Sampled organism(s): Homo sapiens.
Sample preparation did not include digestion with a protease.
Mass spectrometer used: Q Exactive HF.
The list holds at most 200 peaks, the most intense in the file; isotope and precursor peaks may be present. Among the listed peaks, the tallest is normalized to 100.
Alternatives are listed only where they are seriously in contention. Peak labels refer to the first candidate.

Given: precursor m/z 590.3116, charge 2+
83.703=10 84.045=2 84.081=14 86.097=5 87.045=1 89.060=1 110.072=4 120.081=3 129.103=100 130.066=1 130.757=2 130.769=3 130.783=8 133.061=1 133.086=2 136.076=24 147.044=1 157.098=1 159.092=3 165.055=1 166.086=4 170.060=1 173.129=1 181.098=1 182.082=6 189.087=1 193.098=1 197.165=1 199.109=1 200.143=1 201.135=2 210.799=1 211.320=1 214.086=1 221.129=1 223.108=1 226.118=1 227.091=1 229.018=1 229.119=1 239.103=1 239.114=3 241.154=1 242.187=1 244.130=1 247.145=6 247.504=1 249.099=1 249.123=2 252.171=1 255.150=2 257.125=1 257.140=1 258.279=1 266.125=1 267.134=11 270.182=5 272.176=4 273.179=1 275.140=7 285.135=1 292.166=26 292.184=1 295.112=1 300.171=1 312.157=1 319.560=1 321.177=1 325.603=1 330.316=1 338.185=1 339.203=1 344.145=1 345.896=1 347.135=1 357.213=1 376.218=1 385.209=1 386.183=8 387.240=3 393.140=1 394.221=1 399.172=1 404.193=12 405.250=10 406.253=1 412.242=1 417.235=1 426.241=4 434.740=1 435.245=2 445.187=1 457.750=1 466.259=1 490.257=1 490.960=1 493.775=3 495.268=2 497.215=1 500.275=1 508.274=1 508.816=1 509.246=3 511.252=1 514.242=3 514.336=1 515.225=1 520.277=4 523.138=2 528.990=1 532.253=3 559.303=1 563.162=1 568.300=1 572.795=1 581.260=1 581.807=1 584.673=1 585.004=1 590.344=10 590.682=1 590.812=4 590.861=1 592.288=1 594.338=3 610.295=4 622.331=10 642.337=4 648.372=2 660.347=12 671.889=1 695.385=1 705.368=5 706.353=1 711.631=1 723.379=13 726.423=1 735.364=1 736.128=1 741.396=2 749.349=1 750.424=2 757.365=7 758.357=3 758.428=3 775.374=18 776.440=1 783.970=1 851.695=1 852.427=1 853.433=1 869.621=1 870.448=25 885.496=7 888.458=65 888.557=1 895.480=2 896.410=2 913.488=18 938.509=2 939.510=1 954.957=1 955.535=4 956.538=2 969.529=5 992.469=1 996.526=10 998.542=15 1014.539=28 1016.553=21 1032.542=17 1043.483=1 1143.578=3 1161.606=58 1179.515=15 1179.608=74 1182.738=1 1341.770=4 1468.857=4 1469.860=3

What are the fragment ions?
| m/z | ion |
|---|---|
| 888.458 | y_7+ |
| 1014.539 | b_8+ |
| 292.166 | b_2+ |
| 870.448 | y_7-H2O+ |
| 136.076 | Imm-Y |
| 1016.553 | y_8+ |
| 775.374 | y_6+ |
| 913.488 | b_7+ |
| 998.542 | y_8-H2O+ |
| 84.081 | Imm-K-NH3 |
| 660.347 | y_5+ |
| 404.193 | y_3+ |
| 267.134 | y_2+ |
| 405.250 | b_3+ |
| 996.526 | b_8-H2O+ |
| 386.183 | y_3-H2O+ |
| 885.496 | a_7+ |
| 757.365 | y_6-H2O+ |
| 275.140 | b_2-NH3+ |
| 86.097 | Imm-L/I |
| 520.277 | b_4+ |
| 642.337 | y_5-H2O+ |
| 166.086 | y_1+ |
| 110.072 | Imm-H |
| 387.240 | b_3-H2O+ |
| 120.081 | Imm-F |
| 532.253 | y_4+ |
| 509.246 | DKQH internal |
| 514.242 | y_4-H2O+ |
| 758.428 | b_6-H2O+ |
| 239.114 | HT internal |
| 895.480 | b_7-H2O+ |
| 648.372 | b_5+ |
| 495.268 | KQHT internal |
| 249.123 | y_2-H2O+ |
| 84.045 | Imm-Q-NH3 |
| 242.187 | KL internal |
| 266.125 | QH internal |
| 357.213 | KLD internal |
| 515.225 | y_4-NH3+ |
| 394.221 | KQH internal |
| 229.119 | LD internal |
| 244.130 | DK internal |
| 406.253 | b_3+ isotope |

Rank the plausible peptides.
- YKLDKQHTF, 99%

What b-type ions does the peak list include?
b2, b3, b4, b5, b7 and b8.

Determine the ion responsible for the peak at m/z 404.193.
m/z 404.193, ion y_3+, the last 3 residues (HTF), charge 1+.

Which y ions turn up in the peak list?
y1, y2, y3, y4, y5, y6, y7 and y8.

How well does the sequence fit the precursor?
Calculation gives m/z 590.3115, hence an error of +0.2 ppm.